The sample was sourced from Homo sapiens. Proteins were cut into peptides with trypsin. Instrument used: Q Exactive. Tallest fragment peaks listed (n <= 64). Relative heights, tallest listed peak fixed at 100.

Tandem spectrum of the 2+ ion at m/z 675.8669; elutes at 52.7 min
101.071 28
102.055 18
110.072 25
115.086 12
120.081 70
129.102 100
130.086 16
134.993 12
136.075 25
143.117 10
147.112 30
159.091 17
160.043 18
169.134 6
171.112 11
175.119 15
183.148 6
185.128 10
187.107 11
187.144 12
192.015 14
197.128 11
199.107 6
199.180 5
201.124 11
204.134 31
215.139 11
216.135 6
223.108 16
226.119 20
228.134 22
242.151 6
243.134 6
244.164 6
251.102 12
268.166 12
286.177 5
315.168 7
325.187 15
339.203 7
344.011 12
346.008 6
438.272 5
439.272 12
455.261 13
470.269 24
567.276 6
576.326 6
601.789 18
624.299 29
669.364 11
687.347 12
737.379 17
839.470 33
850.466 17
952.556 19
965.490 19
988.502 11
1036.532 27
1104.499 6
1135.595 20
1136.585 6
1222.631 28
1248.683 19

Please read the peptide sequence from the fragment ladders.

The neutral mass calculated from the precursor m/z 675.8669 and charge 2+ is 1349.719 Da.

The y ions, taken from the C-terminus, build up from water plus a proton (19.018):
y1 147.112: +128.094 = K
y2 204.134: +57.022 = G
y ion 567.276: +363.142 = a gap (residues unknown)
y ion 624.299: +57.023 = G
y ion 737.379: +113.080 = L/I
y ion 850.466: +113.087 = L/I
y ion 965.490: +115.024 = D
y ion 1036.532: +71.042 = A
y ion 1135.595: +99.063 = V
y ion 1222.631: +87.036 = S
From the final y ion to the full peptide (MH+): 128.10 = K

Partial sequence: KSVADLLG[363.142 Da]GK. L = Leu or Ile.

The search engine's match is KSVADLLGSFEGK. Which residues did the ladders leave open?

363.142: SFE, 363.143 by calculation
The peptide's calculated mass is 1349.719 Da.

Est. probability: 0.99
What each peak is:
y1-H2O: 129.102
immonium F: 120.081
y2: 204.134
y1: 147.112
y6: 624.299
y12: 1222.631
y10: 1036.532
y11: 1135.595
y9: 965.490
immonium E: 102.055
y8: 850.466
y7: 737.379
y1-NH3: 130.086
y2-NH3: 187.107
y3-H2O: 315.168
y5: 567.276
b2-NH3: 199.107
b2: 216.135